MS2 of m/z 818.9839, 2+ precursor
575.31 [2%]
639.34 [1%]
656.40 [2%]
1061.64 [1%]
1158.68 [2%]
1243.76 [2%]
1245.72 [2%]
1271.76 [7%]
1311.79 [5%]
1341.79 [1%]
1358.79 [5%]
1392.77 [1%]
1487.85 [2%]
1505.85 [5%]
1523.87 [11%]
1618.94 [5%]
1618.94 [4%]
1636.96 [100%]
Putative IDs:
1. IPDHIKRQLGLSFL - 99%
PTMs: none; Molecular formula: C76H125N21O19; Precursor error: +4.4 ppm; Share of listed intensity explained: 90%; Bonds covered: 7 of 13; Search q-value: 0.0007; Observed mass: 1635.953 Da
Labelled peaks: parent at 1636.96, y13 at 1523.87, b11 at 1271.76, b13 at 1505.85, b12 at 1358.79, y11 at 1311.79, b10 at 1158.68, b13-H2O at 1487.85, y11++ at 656.40, a11 at 1243.76, y9 at 1061.64

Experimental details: Biological source: Arabidopsis thaliana. Proteins were proteolysed with chymotrypsin.